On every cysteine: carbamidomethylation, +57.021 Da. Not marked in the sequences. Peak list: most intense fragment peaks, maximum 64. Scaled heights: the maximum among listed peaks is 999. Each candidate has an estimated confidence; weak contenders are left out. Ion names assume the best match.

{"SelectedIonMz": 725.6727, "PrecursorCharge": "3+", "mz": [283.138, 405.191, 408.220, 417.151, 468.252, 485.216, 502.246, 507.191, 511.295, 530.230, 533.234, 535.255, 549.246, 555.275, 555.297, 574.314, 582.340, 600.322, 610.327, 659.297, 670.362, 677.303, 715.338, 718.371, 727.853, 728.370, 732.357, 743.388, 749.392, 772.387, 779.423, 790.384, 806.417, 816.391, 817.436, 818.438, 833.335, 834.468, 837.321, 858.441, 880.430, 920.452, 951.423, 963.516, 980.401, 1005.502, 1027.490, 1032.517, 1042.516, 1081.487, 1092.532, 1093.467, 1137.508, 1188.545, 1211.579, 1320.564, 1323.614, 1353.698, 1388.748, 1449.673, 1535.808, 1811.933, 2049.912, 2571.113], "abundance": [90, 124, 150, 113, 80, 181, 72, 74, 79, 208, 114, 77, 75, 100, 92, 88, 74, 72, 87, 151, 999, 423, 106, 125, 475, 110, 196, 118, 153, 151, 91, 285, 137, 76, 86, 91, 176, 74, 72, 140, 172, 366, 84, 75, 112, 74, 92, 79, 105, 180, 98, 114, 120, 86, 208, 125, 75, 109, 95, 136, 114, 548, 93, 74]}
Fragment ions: 408.220 = y3 | 749.392 = y6 | 806.417 = y7 | 920.452 = y8 | 1137.508 = y10 | 417.151 = b3 | 530.230 = b4 | 677.303 = b5 | 790.384 = b6 | 732.357 = y6-NH3 | 659.297 = b5-H2O | 772.387 = b6-H2O | 549.246 = int(CQIF)
Best match: QCQIFLFTGCNGNLNNFK
Est. probability: 99%
PTMs: only the fixed ones
Chemical formula: C95H143N27O28S2
Cleavages seen: 9 of 17
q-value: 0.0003
From protein: Kunitz-type protease inhibitor 4 (Spint4, Q9D263)
Organism: Mus musculus
Neutral mass: 2173.996 Da
Stretches of unproven order: Q1-Q3, F7-T8, G9-C10, N13-N15, N16-K18

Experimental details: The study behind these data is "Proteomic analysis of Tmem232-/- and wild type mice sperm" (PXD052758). Species sampled: Mus musculus. Experimental condition: material: sperm from caudal epididymis; time: 8 weeks old; multiplexed genotypes: Tmem232 knockout and wild type. The sample was digested using trypsin. MS used: timsTOF Pro. Charge deconvolution was applied to those fragments whose charge was readable.